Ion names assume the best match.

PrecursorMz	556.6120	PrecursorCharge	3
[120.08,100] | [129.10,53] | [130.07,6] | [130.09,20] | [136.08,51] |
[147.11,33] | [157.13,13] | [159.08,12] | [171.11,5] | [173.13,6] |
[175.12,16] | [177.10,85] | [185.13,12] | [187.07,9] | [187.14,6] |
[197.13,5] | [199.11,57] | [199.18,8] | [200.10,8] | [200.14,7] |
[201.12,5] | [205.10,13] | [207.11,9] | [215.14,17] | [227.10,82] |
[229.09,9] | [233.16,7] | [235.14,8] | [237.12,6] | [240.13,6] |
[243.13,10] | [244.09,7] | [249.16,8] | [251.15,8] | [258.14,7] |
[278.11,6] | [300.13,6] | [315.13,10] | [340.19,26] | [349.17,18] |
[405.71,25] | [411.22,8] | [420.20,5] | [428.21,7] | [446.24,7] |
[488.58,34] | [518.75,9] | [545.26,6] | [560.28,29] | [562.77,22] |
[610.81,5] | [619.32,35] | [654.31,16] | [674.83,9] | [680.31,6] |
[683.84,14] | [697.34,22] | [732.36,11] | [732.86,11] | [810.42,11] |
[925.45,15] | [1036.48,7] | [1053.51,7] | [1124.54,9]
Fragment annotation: y1 +K = 147.11 | y4 +NGQ = 446.24 | y5 +N = 560.28 | y6 +H = 697.34 | y6²⁺ = 349.17 | y7 +L = 810.42 | y7²⁺ = 405.71 | y8 +D = 925.45 | y9 +Q = 1053.51 | y10 +A = 1124.54 | y10²⁺ = 562.77 | y11²⁺ +L = 619.32 | y12²⁺ +E = 683.84 | y13²⁺ +P = 732.36 | y13³⁺ = 488.58 | b2 +GF = 205.10 | y1-H2O = 129.10 | y1-NH3 = 130.09 | y2-NH3 = 258.14 | y6-NH3 = 680.31 | y9-NH3 = 1036.48 | y9-NH3²⁺ = 518.75 | y11-NH3²⁺ = 610.81 | y12-H2O²⁺ = 674.83 | a2 = 177.10 | LA-CO internal = 157.13 | LA internal = 185.13 | PE-CO internal = 199.11 | AQ internal = 200.10 | EL-CO internal = 215.14 | PE internal = 227.10 | NN internal = 229.09 | EL internal = 243.13 | QD internal = 244.09 | LH internal = 251.15 | NGQ internal = 300.13 | AQD internal = 315.13 | PEL internal = 340.19 | PELA internal = 411.22 | LAQD internal = 428.21 | PELAQD internal = 654.31 | imm. F = 120.08 | y13²⁺ M+1 = 732.86
Plausible peptides:
* GFPELAQDLHNNGQK | 0.99
Modified residues: none
Chemical formula: C72H110N22O24
Mass error: +4.7 ppm
Matched intensity: 82%
Cleavages seen: 11 of 14
Measured neutral mass: 1666.814 Da
Residues whose order the peaks leave open: G1-F2, N12-Q14

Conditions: The enzyme used for digestion was trypsin. Acquired on Q Exactive with HCD.